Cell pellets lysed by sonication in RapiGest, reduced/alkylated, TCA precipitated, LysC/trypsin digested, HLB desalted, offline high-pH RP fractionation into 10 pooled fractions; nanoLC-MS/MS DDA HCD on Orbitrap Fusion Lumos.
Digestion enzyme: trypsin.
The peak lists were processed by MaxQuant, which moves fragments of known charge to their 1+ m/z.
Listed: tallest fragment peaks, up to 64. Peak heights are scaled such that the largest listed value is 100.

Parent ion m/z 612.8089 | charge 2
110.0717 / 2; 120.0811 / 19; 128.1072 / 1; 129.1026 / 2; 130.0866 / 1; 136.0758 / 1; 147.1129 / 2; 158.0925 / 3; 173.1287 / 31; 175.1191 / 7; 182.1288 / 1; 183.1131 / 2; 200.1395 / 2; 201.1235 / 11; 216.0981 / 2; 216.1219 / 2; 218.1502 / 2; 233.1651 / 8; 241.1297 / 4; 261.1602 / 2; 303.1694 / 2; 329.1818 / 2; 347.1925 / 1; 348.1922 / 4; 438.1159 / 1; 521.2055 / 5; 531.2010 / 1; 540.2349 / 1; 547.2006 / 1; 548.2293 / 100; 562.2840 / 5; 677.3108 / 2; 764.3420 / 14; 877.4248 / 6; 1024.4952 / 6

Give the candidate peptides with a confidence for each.
SIFLSDSQEAK, probability 99%

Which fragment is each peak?
147.1129  y1 +K
218.1502  y2 +A
347.1925  y3 +E
562.2840  y5 +SQ
677.3108  y6 +D
764.3420  y7 +S
877.4248  y8 +L
1024.4952  y9 +F
201.1235  b2 +SI
348.1922  b3 +F
129.1026  y1-H2O
130.0866  y1-NH3
200.1395  y2-H2O
329.1818  y3-H2O
183.1131  b2-H2O
173.1287  a2
216.0981  internal SQ
233.1651  internal IF-CO
261.1602  internal IF
120.0811  immonium F

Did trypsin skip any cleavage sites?
No site was missed.

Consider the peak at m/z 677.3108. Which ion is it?
The m/z 677.3108 peak is y6, meaning the last 6 residues (DSQEAK), charge 1+.

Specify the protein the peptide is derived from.
Conserved oligomeric Golgi complex subunit 8 (LOC118268922, A0A2H1X0R0, Spodoptera frugiperda), residues 293 to 303.

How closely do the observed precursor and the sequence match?
The m/z should be 612.8090 in theory, so the error is -0.1 ppm.